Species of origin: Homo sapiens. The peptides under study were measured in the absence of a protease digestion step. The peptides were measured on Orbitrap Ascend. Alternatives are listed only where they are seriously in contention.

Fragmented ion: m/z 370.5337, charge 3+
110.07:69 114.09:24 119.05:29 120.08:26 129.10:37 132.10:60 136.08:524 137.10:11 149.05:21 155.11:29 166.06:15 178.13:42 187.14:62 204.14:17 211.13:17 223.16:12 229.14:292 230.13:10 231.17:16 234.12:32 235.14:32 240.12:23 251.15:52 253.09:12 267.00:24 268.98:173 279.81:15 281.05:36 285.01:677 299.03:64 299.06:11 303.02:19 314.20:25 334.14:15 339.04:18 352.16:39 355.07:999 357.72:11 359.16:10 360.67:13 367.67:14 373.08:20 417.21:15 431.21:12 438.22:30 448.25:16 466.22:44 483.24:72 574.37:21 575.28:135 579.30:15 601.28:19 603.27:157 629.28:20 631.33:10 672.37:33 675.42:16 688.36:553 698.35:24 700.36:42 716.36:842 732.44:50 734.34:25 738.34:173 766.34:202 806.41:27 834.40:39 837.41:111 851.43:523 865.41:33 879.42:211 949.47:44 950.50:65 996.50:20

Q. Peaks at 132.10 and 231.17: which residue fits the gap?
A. Subtraction gives 99.07, which matches the residue mass of valine (V) (99.07).

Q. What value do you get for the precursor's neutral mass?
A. Neutral mass = 3 × (m/z − 1.00728) = 1108.579 Da.

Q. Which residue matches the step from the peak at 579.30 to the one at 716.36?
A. The separation is 137.06, consistent with histidine (H) at residue mass 137.06.

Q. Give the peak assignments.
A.
  132.10 y1
  231.17 y2
  996.50 y8
  251.15 b2
  579.30 b5
  716.36 b6
  879.42 b7
  114.09 y1-18
  698.35 b6-18
  431.21 b7-18^2
  223.16 a2
  688.36 a6
  851.43 a7
  466.22 internal HDRG
  110.07 immonium H
  136.08 immonium Y

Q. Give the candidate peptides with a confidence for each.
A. LHDRGHYVL - confident

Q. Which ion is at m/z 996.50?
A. Peak at m/z 996.50, assigned y8: the last 8 residues (HDRGHYVL), charge 1+.

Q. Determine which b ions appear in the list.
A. b2, b5, b6 and b7.

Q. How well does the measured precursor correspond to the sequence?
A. Theoretical m/z 370.5332; mass error +1.3 ppm.